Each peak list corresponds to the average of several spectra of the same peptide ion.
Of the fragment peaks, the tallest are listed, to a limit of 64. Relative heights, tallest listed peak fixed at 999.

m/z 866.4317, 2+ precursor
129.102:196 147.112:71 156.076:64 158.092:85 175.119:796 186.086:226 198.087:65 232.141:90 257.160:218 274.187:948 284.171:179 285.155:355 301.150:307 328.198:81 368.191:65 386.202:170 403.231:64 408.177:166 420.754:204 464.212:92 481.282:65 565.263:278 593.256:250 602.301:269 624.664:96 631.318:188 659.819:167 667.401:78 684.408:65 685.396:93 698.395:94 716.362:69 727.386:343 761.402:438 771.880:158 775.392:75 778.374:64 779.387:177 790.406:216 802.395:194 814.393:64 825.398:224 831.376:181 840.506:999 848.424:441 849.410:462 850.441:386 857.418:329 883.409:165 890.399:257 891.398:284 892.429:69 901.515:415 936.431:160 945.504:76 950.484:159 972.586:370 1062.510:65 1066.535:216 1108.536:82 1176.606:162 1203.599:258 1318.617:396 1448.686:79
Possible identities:
1. TAQIN[+0.9840]HLQGHFAEHK - 0.99
Calculated monoisotopic mass: 1730.8489 Da | Matched intensity: 23% | Species: Escherichia coli
Assignments: 147.112 (y1) | 284.171 (y2) | 631.318 (y5) | 825.398 (y7) | 1066.535 (y9) | 1203.599 (y10) | 602.301 (y10++) | 1318.617 (y11) | 659.819 (y11++) | 716.362 (y12++) | 301.150 (b3) | 1448.686 (b13) | 129.102 (y1-H2O) | 936.431 (y8-NH3) | 771.880 (y13-NH3++) | 857.418 (prec-H2O++)

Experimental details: Sample organism: Escherichia coli. The fragments were produced by HCD.